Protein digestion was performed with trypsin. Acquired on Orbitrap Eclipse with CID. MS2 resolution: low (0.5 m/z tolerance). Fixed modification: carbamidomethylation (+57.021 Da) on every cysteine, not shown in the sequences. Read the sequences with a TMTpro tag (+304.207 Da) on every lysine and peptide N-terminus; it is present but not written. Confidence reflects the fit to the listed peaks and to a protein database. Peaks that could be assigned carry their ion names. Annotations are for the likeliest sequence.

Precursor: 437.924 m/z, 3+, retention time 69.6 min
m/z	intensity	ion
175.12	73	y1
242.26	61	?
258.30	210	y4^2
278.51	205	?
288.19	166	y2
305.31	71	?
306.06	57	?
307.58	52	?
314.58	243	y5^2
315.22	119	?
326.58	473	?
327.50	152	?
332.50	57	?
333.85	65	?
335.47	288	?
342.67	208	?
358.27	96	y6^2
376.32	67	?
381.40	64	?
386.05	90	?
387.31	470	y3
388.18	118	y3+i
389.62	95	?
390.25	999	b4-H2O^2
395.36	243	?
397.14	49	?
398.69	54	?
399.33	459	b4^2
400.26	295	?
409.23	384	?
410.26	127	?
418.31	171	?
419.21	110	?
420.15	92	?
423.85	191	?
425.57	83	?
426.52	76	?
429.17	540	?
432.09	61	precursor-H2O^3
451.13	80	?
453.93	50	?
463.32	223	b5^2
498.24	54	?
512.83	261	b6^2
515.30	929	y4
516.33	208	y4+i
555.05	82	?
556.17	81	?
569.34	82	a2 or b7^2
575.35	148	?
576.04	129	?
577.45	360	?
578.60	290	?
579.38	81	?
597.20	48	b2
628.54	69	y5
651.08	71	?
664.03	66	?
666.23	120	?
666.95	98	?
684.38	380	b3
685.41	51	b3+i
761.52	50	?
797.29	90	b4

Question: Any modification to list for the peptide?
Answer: Modifications to report: none.

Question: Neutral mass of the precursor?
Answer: Using (m/z − 1.00728) × 3, the mass is 1310.750 Da.

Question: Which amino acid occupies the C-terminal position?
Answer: R (arginine).

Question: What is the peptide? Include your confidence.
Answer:
* EYSLQVLR (0.99)

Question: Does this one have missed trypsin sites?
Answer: None.

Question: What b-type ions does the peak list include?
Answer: b2, b3, b4, b5 and b6.